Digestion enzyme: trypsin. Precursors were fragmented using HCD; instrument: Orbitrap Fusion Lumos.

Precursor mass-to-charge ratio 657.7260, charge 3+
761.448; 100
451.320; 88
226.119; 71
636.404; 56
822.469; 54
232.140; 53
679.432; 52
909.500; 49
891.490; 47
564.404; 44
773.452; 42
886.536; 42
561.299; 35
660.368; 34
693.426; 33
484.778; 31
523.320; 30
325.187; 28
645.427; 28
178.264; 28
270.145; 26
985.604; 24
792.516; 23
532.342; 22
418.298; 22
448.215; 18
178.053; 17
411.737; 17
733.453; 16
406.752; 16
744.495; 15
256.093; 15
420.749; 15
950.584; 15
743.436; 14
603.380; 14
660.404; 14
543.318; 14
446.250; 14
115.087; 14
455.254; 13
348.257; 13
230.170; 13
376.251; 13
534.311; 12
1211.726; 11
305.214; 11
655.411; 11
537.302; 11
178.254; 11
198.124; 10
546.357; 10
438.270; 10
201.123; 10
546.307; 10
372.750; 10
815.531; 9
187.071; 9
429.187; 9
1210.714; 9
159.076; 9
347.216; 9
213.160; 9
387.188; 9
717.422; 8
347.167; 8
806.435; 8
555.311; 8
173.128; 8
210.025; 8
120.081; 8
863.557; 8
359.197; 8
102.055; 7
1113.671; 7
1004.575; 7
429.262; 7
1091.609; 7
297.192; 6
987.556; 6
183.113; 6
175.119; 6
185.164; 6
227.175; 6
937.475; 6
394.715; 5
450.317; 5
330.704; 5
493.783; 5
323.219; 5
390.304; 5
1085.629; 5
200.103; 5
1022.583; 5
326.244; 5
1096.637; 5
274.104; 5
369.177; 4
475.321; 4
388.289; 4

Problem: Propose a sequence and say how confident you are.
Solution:
1) (+304.21)-INAGTPQVLLVLTDGR | 99%

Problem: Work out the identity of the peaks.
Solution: y1 (175.119), y2 (232.140), int TDG-H2O (256.093), int TDG (274.104), tag ion (305.214), int PQV (325.187), int VLL (326.244), y3 (347.167), int LTDG (387.188), a1 (390.304), b1 (418.298), int PQVL (438.270), y4 (448.215), b2 (532.342), y5 (561.299), b3 (603.380), y6 (660.368), b4 (660.404), a5 (733.453), b5-H2O (743.436), b5 (761.448), y7 (773.452), y8 (886.536), y9 (985.604), b8 (1085.629), y10-NH3 (1096.637), y10 (1113.671), y11 (1210.714), y11 iso1 (1211.726)

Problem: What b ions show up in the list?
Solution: b1, b2, b3, b4, b5 and b8.

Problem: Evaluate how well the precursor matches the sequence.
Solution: The calculated m/z equals 657.7234; accordingly, the error equals +3.9 ppm.